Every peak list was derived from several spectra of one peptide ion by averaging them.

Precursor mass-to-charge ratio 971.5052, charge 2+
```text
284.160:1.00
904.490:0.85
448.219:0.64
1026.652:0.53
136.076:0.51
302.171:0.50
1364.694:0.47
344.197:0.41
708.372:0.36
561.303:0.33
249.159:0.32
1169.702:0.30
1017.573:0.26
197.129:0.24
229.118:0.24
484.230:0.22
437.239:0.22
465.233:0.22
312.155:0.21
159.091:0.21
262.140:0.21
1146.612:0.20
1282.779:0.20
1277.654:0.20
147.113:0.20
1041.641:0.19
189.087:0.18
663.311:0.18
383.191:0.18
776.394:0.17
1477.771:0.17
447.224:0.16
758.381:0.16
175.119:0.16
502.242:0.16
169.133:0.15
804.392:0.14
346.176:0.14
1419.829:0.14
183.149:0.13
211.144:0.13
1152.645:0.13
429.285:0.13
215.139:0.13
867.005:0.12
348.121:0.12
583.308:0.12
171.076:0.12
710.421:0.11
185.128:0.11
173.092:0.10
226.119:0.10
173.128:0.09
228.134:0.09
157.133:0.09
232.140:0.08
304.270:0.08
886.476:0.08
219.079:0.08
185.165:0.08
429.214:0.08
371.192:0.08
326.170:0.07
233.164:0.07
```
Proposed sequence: TSLYLSMELPVFIWDK (0.99)
Modifications: none | Chemical formula: C93H140N18O25S | Bond coverage: 13 of 15 | From protein: Beta-1,6-galactofuranosyltransferase WbbI (wbbI, P37749) | Position in protein: 247-262 | Order not shown by the fragments: T1-S2, P10-V11
Fragment assignments:
147.113 → y(1)
262.140 → y(2)
448.219 → y(3)
561.303 → y(4)
708.372 → y(5)
904.490 → y(7)
1017.573 → y(8)
1146.612 → y(9)
1277.654 → y(10)
1364.694 → y(11)
1477.771 → y(12)
189.087 → b(2)
302.171 → b(3)
465.233 → b(4)
886.476 → y(7)-H2O
171.076 → b(2)-H2O
284.160 → b(3)-H2O
447.224 → b(4)-H2O
437.239 → a(4)
169.133 → internal-PV-CO
183.149 → internal-LP-CO
197.129 → internal-PV
211.144 → internal-LP
219.079 → internal-SM
344.197 → internal-PVF
348.121 → internal-SME
758.381 → internal-PVFIWD
136.076 → Y immonium
159.091 → W immonium

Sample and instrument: Organism of origin: Escherichia coli. These are HCD spectra.